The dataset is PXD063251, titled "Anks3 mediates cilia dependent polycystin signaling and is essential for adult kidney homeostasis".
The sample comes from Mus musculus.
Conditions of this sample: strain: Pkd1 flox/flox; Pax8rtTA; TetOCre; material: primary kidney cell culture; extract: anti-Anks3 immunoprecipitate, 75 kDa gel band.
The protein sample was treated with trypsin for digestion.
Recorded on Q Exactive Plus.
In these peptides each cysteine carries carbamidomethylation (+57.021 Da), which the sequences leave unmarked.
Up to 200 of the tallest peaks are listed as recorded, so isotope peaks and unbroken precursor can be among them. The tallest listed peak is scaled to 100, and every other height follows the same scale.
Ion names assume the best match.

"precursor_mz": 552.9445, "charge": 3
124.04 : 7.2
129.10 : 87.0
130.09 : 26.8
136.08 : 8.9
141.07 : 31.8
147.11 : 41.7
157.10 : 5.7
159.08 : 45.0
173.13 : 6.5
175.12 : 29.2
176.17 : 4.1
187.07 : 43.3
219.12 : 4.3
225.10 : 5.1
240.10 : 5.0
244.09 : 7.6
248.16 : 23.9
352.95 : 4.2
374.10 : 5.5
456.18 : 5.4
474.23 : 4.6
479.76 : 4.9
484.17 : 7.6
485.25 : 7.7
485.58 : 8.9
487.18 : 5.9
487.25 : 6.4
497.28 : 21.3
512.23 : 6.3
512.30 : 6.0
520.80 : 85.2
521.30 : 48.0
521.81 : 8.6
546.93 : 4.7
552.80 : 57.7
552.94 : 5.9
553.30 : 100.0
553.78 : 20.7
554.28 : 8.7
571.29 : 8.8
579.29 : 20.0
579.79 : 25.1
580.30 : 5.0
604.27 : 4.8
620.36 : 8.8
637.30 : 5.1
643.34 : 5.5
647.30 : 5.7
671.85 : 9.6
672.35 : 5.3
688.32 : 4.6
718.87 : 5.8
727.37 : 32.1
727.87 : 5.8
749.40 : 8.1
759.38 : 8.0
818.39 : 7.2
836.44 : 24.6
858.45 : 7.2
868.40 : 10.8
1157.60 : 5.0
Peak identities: y1+ +K = 147.11, y2+ +T = 248.16, y6+ = 620.36, y7+ +E = 749.40, y8+ +S = 836.44, y9++ +H = 487.25, y11++ +PS = 579.29, y12++ +K = 643.34, y13++ +G = 671.85, b2+ +GE = 187.07, y1-H2O+ = 129.10, y1-NH3+ = 130.09, y14-NH3++ = 727.37, b12-H2O++ = 604.27, a2+ = 159.08, parent+++ = 552.94, y11++ M+1 = 579.79, y14-NH3++ M+1 = 727.87
Proposed sequence: GEQGKPSHSETSLATK, very strong
Molecular formula: C68H113N21O27
Calculated mass: 1655.8115 Da
Error: +0.1 ppm
Matched intensity: 41%
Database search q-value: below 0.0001
Source protein: Nuclear speckle splicing regulatory protein 1 (Nsrp1, Q5NCR9)
Position in protein: 468-483
Protein's organism: Mus musculus
Measured neutral mass: 1655.812 Da
Residues the ladder does not order: G1-E2, P6-S7, T11-A14